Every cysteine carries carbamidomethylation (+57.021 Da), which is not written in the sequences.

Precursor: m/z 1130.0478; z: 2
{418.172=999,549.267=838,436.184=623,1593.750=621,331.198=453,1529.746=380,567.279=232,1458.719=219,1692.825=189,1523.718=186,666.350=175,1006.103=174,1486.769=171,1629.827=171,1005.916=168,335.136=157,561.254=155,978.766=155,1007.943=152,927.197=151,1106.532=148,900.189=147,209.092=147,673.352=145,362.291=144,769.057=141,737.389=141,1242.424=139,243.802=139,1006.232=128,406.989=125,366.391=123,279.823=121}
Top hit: (pyro)-QPGSTIVAGDIMAIM(ox)TLDDPSK (high); alternatively (pyro)-QPGSTIVAGDIM(ox)AIMTLDDPSK (very low)
Precursor error: +0.0 ppm; Intensity explained: 50%; Bond coverage: 7 of 21; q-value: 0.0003
Marked peaks (first sequence): 331.198 is y(3), 561.254 is y(5), 1106.532 is y(10), 1593.750 is y(15), 1692.825 is y(16), 209.092 is b(2), 567.279 is b(6), 666.350 is b(7), 737.389 is b(8), 1458.719 is y(14)-CH4SO, 335.136 is b(4)-H2O, 436.184 is b(5)-H2O, 549.267 is b(6)-H2O

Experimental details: Species sampled: Saccharomyces cerevisiae. Experimental condition: material: affinity pull-down eluate. The peptides result from digestion with trypsin. Source instrument: Orbitrap Fusion Lumos. Processing: isotope clusters collapsed and converted to charge 1; other peaks left as measured.